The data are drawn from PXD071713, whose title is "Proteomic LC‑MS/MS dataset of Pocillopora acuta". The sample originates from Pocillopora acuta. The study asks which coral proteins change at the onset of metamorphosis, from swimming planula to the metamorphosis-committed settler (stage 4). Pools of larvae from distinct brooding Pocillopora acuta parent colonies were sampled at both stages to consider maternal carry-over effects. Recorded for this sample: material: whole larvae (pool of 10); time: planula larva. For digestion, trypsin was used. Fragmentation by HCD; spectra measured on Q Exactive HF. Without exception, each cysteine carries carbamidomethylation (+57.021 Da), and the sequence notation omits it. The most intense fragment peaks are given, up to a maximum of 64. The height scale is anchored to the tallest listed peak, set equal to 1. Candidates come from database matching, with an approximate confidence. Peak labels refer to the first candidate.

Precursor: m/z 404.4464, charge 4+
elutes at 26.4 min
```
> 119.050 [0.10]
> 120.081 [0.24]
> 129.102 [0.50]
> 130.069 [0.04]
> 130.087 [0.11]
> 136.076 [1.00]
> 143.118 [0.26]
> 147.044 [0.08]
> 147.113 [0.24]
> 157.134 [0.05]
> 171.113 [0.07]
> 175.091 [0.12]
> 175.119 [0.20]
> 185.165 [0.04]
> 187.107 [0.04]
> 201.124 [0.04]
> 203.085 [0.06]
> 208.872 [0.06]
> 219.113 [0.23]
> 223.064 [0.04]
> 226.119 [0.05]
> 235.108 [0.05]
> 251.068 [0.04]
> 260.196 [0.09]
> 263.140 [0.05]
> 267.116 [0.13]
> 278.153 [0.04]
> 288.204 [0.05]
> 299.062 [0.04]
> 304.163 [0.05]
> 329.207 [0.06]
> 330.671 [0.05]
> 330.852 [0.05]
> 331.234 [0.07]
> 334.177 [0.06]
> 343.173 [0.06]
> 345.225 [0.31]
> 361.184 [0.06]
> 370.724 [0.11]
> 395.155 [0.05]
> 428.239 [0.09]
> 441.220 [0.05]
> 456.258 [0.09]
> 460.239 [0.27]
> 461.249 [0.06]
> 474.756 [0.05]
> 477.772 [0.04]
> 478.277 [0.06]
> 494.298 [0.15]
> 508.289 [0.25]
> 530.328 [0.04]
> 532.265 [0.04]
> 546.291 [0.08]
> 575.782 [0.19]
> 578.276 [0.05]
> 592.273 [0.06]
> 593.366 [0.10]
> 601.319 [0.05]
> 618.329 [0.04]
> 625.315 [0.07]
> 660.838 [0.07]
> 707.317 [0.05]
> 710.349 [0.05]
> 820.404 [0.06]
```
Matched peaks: 147.113 = y1 +K, 278.153 = y2 +M, 441.220 = y3 +Y, 578.276 = y4 +H, 707.317 = y5 +E, 820.404 = y6 +L, 474.756 = y7^2 +K, 532.265 = y8^2 +D, 575.782 = y9^2 +S, 625.315 = y10^2 +V, 660.838 = y11^2 +A, 129.102 = y1-H2O, 130.087 = y1-NH3, 267.116 = a2, 508.289 = int KLEH, 136.076 = imm. Y
Matches:
1. YMAVSDKLEHYMK	secure, 99%
PTMs: none
Chemical formula: C72H111N17O21S2
Calculated monoisotopic mass: 1613.7582 Da
Precursor error: -1.0 ppm
Matched intensity: 41%
Bond coverage: 11 of 12
Precursor neutral mass: 1613.756 Da
Order not shown by the fragments: Y1-M2